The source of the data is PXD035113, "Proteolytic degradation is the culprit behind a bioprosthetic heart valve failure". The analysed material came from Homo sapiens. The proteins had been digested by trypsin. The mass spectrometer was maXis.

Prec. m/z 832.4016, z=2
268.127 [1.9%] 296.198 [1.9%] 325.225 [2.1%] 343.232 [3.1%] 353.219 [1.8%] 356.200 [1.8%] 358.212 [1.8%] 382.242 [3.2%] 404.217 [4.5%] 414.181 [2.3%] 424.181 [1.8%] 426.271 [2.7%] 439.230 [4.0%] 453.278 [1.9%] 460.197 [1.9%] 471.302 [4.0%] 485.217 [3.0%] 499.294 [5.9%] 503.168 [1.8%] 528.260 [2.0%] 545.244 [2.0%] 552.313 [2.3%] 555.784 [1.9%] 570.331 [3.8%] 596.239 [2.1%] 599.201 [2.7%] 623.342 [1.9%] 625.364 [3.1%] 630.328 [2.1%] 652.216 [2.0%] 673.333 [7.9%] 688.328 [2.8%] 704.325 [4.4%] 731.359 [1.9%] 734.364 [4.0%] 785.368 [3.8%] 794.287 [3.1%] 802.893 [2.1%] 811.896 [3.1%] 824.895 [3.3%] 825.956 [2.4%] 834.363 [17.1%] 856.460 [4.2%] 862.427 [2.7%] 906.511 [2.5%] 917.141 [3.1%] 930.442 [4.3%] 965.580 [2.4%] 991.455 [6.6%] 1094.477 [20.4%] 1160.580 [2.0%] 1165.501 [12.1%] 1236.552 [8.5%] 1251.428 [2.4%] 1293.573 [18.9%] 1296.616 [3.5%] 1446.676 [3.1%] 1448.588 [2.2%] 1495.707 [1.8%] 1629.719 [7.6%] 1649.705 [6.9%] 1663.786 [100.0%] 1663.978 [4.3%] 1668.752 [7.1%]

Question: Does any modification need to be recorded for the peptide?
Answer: Modifications to report: none.

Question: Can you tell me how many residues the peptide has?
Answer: Residue count: 17.

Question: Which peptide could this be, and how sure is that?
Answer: LGSLGAACEQTQTEGAK
Posterior probability: 99%
Close rivals: nothing close

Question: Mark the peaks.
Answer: {"353.219": "b4-18", "404.217": "y4", "499.294": "b6", "552.313": "b7-18", "570.331": "b7", "673.333": "b8", "734.364": "y7", "862.427": "y8", "930.442": "b10", "991.455": "y9", "1094.477": "y10", "1165.501": "y11", "1236.552": "y12", "1293.573": "y13", "1446.676": "b15", "1663.786": "p"}